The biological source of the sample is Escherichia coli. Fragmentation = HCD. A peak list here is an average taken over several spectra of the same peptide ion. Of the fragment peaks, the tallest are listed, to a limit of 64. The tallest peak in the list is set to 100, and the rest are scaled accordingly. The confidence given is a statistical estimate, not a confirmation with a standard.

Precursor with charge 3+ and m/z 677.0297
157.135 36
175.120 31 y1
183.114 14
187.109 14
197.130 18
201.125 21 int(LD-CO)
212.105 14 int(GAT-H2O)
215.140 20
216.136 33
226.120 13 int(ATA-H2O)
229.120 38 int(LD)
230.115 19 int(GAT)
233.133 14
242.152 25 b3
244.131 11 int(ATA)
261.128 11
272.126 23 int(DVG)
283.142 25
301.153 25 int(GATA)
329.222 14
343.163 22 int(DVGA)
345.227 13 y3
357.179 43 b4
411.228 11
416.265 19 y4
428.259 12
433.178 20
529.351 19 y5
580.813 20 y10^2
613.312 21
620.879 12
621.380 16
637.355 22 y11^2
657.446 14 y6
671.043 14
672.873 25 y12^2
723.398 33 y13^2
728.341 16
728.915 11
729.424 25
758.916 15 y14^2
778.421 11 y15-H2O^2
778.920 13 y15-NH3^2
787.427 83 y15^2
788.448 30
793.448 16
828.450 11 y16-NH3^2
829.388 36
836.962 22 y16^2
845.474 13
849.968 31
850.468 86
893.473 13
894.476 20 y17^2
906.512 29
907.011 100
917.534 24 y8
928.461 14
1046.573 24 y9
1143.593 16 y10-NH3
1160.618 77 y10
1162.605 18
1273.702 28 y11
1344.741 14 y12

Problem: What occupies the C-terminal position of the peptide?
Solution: Arginine, symbol R.

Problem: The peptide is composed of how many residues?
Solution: It has 20 residues.

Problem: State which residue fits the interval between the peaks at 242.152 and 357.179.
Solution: The spacing comes out at 115.027. That corresponds to aspartate (D), residue mass 115.027.

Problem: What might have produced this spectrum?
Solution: GALDVGATAINEEMKLAAVR
Match probability: 99%
Not ruled out: none found

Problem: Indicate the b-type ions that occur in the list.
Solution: b3 and b4.

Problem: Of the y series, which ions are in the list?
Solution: y1, y3, y4, y5, y6, y8, y9, y10, y11, y12, y13, y14, y15, y16 and y17.

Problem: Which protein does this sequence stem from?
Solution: NADP-dependent malic enzyme (maeB, P76558), residues 330 to 349.

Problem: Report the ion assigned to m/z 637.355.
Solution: m/z 637.355, ion y11^2, the last 11 residues (INEEMKLAAVR), charge 2+.